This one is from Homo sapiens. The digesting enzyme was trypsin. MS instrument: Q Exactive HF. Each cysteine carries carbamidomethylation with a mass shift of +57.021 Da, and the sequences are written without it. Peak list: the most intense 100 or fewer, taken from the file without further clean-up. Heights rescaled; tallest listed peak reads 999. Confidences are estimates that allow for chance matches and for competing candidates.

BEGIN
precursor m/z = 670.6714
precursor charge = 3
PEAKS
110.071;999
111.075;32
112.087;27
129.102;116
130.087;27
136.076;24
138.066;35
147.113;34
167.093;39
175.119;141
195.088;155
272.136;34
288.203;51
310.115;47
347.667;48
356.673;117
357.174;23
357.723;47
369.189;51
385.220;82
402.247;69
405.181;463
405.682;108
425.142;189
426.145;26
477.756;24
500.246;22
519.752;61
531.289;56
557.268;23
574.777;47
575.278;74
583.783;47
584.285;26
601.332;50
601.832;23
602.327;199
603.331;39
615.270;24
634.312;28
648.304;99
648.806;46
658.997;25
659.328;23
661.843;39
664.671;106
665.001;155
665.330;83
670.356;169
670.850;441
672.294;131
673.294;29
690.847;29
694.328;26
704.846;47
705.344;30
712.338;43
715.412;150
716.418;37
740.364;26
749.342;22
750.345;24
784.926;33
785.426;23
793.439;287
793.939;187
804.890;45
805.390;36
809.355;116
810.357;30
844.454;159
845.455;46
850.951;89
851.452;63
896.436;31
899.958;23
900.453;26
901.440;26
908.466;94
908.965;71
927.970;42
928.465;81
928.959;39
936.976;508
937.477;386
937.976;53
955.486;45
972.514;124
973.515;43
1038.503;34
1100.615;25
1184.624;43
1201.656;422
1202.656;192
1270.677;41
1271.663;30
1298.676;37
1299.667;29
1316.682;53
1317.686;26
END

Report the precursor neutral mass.
By the relation M = (m/z − 1.00728) × 3, M is 2008.992 Da.

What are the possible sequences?
HGDDLRN(deam)TKQEIAEINR (almost certain, 99%)

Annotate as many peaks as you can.
- immonium H, 110.071
- immonium H M+1, 111.075
- immonium R-NH3, 112.087
- a2, 167.093
- y1, 175.119
- b2, 195.088
- y2-NH3, 272.136
- b3, 310.115
- b6++, 347.667
- y3-NH3, 385.220
- y3, 402.247
- b7++, 405.181
- b7++ M+1, 405.682
- b4, 425.142
- b4 M+1, 426.145
- y8-H2O++, 477.756
- internal-DDLR, 500.246
- b9++, 519.752
- y4, 531.289
- b10-H2O++, 574.777
- b10++, 583.783
- b10++ M+1, 584.285
- y10++, 601.332
- y10++ M+1, 601.832
- y5, 602.327
- y5 M+1, 603.331
- b11++, 648.304
- b11++ M+1, 648.806
- parent-H2O+++, 664.671
- parent-NH3+++, 665.001
- parent-NH3+++ M+1, 665.330
- b6, 694.328
- b12++, 704.846
- b12++ M+1, 705.344
- y6, 715.412
- y6 M+1, 716.418
- b13++, 740.364
- y13-NH3++, 784.926
- y13-NH3++ M+1, 785.426
- y13++, 793.439
- y13++ M+1, 793.939
- b14++, 804.890
- b14++ M+1, 805.390
- b7, 809.355
- b7 M+1, 810.357
- y7, 844.454
- y7 M+1, 845.455
- y14++, 850.951
- y14++ M+1, 851.452
- y15-NH3++, 899.958
- y15-NH3++ M+1, 900.453
- y15++, 908.466
- y15++ M+1, 908.965
- y16-H2O++, 927.970
- y16-NH3++, 928.465
- y16-NH3++ M+1, 928.959
- y16++, 936.976
- y16++ M+1, 937.477
- y16++ M+2, 937.976
- y8-NH3, 955.486
- y8, 972.514
- y8 M+1, 973.515
- b9, 1038.503
- y9, 1100.615
- y10-NH3, 1184.624
- y10, 1201.656
- y10 M+1, 1202.656
- y11-H2O, 1298.676
- y11, 1316.682
- y11 M+1, 1317.686

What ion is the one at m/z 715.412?
The ion y6 accounts for m/z 715.412: the last 6 residues (IAEINR), charge 1+.

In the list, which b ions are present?
b2, b3, b4, b6, b7, b9, b10, b11, b12, b13 and b14.

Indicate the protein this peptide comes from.
Keratin, type II cytoskeletal 6A (KRT6A, P02538), residues 370 to 386; the same sequence is also encoded elsewhere (other genes: 2).